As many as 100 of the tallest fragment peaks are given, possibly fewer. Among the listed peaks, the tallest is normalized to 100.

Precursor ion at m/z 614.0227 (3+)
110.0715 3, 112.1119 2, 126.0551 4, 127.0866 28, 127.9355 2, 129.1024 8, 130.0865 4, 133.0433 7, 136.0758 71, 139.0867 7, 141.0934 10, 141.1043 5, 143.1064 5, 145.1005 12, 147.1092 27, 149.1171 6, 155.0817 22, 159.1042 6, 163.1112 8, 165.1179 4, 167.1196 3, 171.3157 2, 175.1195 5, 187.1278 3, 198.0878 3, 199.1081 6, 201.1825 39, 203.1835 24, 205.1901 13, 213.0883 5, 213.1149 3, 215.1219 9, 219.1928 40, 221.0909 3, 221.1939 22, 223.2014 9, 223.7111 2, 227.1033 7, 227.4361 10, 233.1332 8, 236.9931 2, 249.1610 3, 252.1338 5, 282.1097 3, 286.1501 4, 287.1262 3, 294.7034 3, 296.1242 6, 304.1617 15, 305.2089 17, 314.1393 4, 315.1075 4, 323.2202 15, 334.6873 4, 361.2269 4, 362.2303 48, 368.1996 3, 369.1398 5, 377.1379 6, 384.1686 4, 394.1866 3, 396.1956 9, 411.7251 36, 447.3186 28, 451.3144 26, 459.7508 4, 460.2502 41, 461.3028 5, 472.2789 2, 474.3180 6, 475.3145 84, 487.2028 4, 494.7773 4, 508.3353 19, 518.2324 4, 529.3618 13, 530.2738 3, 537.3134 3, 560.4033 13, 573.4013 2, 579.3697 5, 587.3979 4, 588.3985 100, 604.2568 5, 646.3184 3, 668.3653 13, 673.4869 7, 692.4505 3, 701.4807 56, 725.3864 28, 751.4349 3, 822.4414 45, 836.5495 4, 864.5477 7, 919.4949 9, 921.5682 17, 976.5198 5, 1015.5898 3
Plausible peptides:
#1 [iTRAQ8plex]-GILLYGPPGC[Carbamidomethyl]GK[iTRAQ8plex]	confident
Mods: an iTRAQ 8-plex tag on the N-terminus, carbamidomethylation on C10 and an iTRAQ 8-plex tag on K12 | Calculated monoisotopic mass: 1839.0538 Da | Backbone bonds with an ion: 11 of 11 | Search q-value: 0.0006 | Measured neutral mass: 1839.046 Da
Peak annotations: 127.0866 int. GP-CO, 133.0433 imm. C(cam), 136.0758 imm. Y, 155.0817 int. GP, 221.0909 int. YG, 252.1338 int. GPP, 305.2089 intact tag, 334.6873 y3 2+, 362.2303 b1, 411.7251 y5 2+, 447.3186 a2, 451.3144 y1, 460.2502 y6 2+, 475.3145 b2, 508.3353 y2, 560.4033 a3, 588.3985 b3, 668.3653 y3, 673.4869 a4, 701.4807 b4, 725.3864 y4, 822.4414 y5, 836.5495 a5, 864.5477 b5, 919.4949 y6, 921.5682 b6, 976.5198 y7

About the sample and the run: The sample originates from Capra hircus. Conditions of this sample: strain: Anhui white goat; material: ovary; itraq mix: prepubertal and pubertal ovaries. The digestion used trypsin. Instrument used: Q Exactive HF.